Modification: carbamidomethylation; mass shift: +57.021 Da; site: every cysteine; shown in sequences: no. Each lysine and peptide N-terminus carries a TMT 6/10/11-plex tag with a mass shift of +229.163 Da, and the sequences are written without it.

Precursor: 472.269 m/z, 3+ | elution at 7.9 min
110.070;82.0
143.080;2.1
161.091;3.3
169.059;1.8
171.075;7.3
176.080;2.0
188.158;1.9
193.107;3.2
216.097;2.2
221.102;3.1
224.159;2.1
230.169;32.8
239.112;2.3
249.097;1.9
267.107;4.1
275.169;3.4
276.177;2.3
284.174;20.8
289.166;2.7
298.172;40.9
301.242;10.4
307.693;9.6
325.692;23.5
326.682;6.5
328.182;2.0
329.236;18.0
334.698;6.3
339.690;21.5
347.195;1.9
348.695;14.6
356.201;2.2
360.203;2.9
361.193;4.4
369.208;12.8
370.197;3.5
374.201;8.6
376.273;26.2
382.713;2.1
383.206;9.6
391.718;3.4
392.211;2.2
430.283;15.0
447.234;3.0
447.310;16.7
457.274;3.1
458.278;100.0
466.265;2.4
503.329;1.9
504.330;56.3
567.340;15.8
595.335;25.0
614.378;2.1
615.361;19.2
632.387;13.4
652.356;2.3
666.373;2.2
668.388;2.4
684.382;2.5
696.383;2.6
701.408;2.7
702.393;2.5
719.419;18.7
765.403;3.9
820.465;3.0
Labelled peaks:
ion	m/z
immonium H	110.070
internal SQ	216.097
internal HT-H2O	221.102
y2++	224.159
tag ion	230.169
internal HT	239.112
internal EH-H2O	249.097
internal EH	267.107
b3-H2O++	289.166
b3++	298.172
a1+	301.242
b1+	329.236
b4-H2O++	339.690
b4++	348.695
y1+	376.273
b5-H2O++	383.206
b5++	392.211
a2+	430.283
b6-H2O++	447.234
y2+	447.310
b2+	458.278
precursor-H2O+++	466.265
y3+	504.330
a3+	567.340
b3+	595.335
y4-H2O+	614.378
y4-NH3+	615.361
y4+	632.387
a4+	668.388
b4+	696.383
y5-H2O+	701.408
y5-NH3+	702.393
y5+	719.419
b5-H2O+	765.403
y6+	820.465
Best hit: VEHTSQGAK (high, 99%)
Modified residues: only the fixed ones; Chemical formula: C55[13C]8H105N15[15N]2O19; Theoretical neutral mass: 1413.7982 Da; Intensity explained: 80%; Cleavages seen: 8 of 8; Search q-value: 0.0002; Residues the ladder does not order: none

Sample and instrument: Digestion: trypsin. Precursors were fragmented using HCD.